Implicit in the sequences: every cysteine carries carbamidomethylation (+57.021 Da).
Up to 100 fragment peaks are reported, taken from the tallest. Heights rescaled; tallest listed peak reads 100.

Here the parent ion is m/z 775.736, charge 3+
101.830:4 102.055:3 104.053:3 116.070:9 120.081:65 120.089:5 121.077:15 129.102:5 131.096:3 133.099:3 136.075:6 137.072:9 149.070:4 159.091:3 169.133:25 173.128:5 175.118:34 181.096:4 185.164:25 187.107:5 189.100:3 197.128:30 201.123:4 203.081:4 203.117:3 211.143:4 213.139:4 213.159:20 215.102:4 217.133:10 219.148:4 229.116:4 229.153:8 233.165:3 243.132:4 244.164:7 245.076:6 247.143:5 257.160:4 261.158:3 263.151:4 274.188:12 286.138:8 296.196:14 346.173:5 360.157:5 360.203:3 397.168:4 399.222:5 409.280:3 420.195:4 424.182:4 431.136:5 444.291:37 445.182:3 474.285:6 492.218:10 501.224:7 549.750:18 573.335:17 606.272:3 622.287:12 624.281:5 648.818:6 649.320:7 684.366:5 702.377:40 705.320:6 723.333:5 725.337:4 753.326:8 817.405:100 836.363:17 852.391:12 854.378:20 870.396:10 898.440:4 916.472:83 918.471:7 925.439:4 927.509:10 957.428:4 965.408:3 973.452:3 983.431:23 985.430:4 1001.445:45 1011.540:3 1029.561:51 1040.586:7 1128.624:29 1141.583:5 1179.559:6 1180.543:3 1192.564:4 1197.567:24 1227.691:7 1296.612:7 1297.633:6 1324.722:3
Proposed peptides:
  MPTFFETFPVVLVDEEGIVR: 0.98
Modified residues: none | Molecular formula: C109H165N23O31S | Calculated monoisotopic mass: 2324.1763 Da | Intensity explained: 70% | Bond coverage: 14 of 19 | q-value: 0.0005 | Organism: Physcomitrium patens | Observed mass: 2324.186 Da
Fragment annotation: 175.118 [y1 +R], 274.188 [y2 +V], 444.291 [y4 +GI], 573.335 [y5 +E], 702.377 [y6 +E], 817.405 [y7 +D], 916.472 [y8 +V], 1029.561 [y9 +L], 1128.624 [y10 +V], 1227.691 [y11 +V], 624.281 [b5], 753.326 [b6 +E], 854.378 [b7 +T], 1001.445 [b8 +F], 1197.567 [b10 +PV], 257.160 [y2-NH3], 684.366 [y6-H2O], 1011.540 [y9-H2O], 606.272 [b5-H2O], 836.363 [b7-H2O], 983.431 [b8-H2O], 1179.559 [b10-H2O], 973.452 [a8], 169.133 [int(PV-CO)], 185.164 [int(VL-CO)], 187.107 [int(VD-CO)], 197.128 [int(PV)], 213.159 [int(VL)], 215.102 [int(VD)], 245.076 [int(DE)], 296.196 [int(PVV)], 346.173 [int(PTF)], 399.222 [int(EGIV)], 409.280 [int(PVVL)], 622.287 [int(PTFFE)], 723.333 [int(PTFFET)], 102.055 [immonium E], 104.053 [immonium M], 120.081 [immonium F]

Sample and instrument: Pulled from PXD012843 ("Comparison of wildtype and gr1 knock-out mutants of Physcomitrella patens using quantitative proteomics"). Material from Physcomitrium patens was analysed. Experimental condition: material: protonema; treatment: low light; mixed genotypes: wild type background (plastid roGFP2 sensor line) and gr1 knockout. Enzyme used for proteolysis: trypsin. Instrument and fragmentation method: Q Exactive, HCD.